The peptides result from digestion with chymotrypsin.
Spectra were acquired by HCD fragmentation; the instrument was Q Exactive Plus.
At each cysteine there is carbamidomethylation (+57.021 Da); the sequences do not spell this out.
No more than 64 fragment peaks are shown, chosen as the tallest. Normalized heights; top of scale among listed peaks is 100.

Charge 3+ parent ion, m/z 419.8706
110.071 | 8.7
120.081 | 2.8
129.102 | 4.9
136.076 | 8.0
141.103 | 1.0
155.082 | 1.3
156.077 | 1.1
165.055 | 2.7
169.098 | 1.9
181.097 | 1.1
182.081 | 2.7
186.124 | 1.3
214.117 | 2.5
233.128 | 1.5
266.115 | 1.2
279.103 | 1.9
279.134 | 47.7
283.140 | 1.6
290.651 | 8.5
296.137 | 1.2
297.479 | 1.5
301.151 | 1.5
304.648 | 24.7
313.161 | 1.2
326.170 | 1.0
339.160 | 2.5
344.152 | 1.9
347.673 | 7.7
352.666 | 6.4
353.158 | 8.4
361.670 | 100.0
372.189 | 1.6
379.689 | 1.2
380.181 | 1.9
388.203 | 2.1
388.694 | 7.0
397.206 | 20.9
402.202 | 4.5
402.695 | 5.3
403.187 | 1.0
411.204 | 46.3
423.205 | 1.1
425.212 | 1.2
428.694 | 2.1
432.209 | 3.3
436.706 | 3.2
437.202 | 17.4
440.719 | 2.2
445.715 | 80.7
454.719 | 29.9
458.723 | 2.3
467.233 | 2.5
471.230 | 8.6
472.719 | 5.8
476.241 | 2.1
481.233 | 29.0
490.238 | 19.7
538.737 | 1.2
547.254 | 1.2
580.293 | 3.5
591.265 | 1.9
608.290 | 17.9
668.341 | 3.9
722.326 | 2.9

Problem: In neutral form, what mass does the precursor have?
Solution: The expression (m/z − 1.00728) × 3 evaluates to 1256.590 Da.

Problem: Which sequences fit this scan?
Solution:
* REANHNVSAPY | 99%

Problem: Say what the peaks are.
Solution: 182.081 -> y1, 279.134 -> y2, 437.202 -> y4, 471.230 -> b4, 608.290 -> b5, 304.648 -> b5++, 722.326 -> b6, 361.670 -> b6++, 411.204 -> b7++, 454.719 -> b8++, 490.238 -> b9++, 591.265 -> b5-NH3, 296.137 -> b5-NH3++, 352.666 -> b6-H2O++, 353.158 -> b6-NH3++, 402.202 -> b7-H2O++, 402.695 -> b7-NH3++, 445.715 -> b8-H2O++, 481.233 -> b9-H2O++, 580.293 -> a5, 141.103 -> int. AP-CO, 169.098 -> int. AP, 186.124 -> int. NV-CO, 214.117 -> int. NV, 283.140 -> int. NVS-H2O, 301.151 -> int. NVS, 372.189 -> int. NVSA, 110.071 -> immonium H, 136.076 -> immonium Y